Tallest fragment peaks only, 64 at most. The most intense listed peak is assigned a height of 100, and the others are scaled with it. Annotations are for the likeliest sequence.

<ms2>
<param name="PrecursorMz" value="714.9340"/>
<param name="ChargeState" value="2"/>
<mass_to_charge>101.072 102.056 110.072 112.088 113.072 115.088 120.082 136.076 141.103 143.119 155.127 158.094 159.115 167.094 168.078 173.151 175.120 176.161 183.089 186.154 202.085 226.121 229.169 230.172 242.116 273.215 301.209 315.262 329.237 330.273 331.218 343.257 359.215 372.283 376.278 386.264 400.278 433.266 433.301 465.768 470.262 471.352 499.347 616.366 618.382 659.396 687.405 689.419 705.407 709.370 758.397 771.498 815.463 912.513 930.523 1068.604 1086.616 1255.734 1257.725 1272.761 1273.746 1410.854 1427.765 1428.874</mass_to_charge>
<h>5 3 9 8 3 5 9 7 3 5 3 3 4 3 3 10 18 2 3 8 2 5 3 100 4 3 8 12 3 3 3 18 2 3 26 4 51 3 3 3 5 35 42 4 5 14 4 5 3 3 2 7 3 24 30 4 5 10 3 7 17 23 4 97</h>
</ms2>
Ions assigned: 376.278 [y1] | 618.382 [y4] | 689.419 [y5] | 930.523 [y7] | 465.768 [y7²⁺] | 1086.616 [y9] | 343.257 [b1] | 400.278 [b2] | 499.347 [b3] | 315.262 [a1] | 372.283 [a2] | 471.352 [a3] | 1428.874 [precursor] | 101.072 [immonium Q] | 230.172 [cleaved tag]
Sequence: [+229.1629]-LGVP[+15.9949]QAGGQK[+229.1629] (tentative)

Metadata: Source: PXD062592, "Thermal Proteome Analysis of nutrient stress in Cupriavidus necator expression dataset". The biological material was derived from Cupriavidus necator H16. Recorded for this sample: strain: H16; material: cells. Protein digestion was performed with trypsin. Measured on Q Exactive. Note that fragments of known charge are reported as if singly charged.